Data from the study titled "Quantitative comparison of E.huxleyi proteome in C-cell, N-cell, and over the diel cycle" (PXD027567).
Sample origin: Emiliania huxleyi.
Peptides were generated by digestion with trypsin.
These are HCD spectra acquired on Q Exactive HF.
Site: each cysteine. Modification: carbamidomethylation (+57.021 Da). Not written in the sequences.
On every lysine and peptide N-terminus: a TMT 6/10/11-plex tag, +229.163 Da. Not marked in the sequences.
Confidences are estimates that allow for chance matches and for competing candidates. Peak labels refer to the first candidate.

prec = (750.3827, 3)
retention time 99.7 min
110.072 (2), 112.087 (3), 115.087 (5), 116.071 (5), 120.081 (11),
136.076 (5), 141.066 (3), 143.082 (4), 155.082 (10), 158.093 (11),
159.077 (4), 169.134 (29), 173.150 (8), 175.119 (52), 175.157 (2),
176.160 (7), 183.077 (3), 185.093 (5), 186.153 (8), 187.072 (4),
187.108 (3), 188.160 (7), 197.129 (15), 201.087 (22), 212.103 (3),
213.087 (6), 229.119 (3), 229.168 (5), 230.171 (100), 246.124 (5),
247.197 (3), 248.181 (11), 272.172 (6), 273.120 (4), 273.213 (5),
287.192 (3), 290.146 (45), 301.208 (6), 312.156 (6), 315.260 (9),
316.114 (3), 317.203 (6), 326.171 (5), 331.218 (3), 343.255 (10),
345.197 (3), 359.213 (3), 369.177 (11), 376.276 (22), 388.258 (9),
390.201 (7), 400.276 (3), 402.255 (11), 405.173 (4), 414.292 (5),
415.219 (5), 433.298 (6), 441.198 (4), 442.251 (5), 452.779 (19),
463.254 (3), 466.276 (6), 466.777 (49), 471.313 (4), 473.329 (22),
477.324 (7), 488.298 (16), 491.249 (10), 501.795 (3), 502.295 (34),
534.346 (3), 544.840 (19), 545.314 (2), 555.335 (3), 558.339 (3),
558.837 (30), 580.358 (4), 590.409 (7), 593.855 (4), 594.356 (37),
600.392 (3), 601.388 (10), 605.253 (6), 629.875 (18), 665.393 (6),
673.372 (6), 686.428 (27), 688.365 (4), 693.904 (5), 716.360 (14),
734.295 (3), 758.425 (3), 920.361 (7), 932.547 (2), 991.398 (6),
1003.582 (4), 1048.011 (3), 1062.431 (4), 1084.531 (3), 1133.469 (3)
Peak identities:
175.119,y1 +R
290.146,y2 +D
405.173,y3 +D
605.253,y5 +AE
734.295,y6 +E
920.361,y8 +GE
991.398,y9 +A
1062.431,y10 +A
1133.469,y11 +A
317.203,b1 +S
402.255,b3^2+ +KE
932.547,b4 +E
466.777,b4^2+
1003.582,b5 +A
502.295,b5^2+
558.837,b6^2+ +L
594.356,b7^2+ +A
629.875,b8^2+ +A
665.393,b9^2+ +A
693.904,b10^2+ +G
758.425,b11^2+ +E
158.093,y1-17
273.120,y2-17
316.114,int GEE
112.087,immonium R-17
230.171,intact tag
Top candidate: SKEEALAAAGEEAEDDR
Estimated confidence: confident
Other contenders: n/a
Modified residues: only the fixed ones; Chemical formula: C87[13C]8H155N23[15N]2O37; Theoretical neutral mass: 2248.1225 Da; Error: +1.7 ppm; Precursor neutral mass: 2248.126 Da; Order not fixed by the main ion series: K2-E3, A13-E14